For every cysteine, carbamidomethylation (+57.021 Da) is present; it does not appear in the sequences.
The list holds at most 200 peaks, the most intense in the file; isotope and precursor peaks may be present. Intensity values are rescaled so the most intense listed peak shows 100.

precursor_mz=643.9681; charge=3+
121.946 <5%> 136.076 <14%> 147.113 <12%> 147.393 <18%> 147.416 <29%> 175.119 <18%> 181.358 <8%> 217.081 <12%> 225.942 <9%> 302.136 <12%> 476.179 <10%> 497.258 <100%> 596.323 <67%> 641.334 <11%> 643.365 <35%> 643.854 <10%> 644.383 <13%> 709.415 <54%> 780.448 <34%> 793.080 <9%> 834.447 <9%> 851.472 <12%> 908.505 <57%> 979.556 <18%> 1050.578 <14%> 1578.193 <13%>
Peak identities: 175.119 -> y1+ +R, 497.258 -> y5+, 596.323 -> y6+ +V, 709.415 -> y7+ +L, 780.448 -> y8+ +A, 851.472 -> y9+ +A, 908.505 -> y10+ +G, 979.556 -> y11+ +A, 1050.578 -> y12+ +A, 641.334 -> y14++ +CA, 302.136 -> b3+ +SDV, 834.447 -> y9-NH3+
Best candidate: SDVM[+15.9949]EACAAAGAALVGAGHR
Confidence: very high, 99%
Formula: C77H128N26O28S2 | Precursor mass error: -0.4 ppm | Matched intensity: 67% | Backbone bonds with an ion: 11 of 19 | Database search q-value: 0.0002 | Source protein: Spectrin alpha chain isoform X1 (LOC113494614, A0A7E5VKL6) | Measured neutral mass: 1928.882 Da | Residues the ladder does not order: S1-V3, M4-A6, C7-A8, G16-H19

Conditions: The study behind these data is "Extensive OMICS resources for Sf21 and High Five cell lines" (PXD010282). The study's record names Spodoptera frugiperda and Trichoplusia ni. Experimental condition: strain: High Five; material: cells; extract: tryptic peptides, high pH reversed-phase prefractionated; method: MaxQuant Andromeda peak list, HCD FTMS. The protease here was trypsin. Note that fragments of known charge are reported as if singly charged.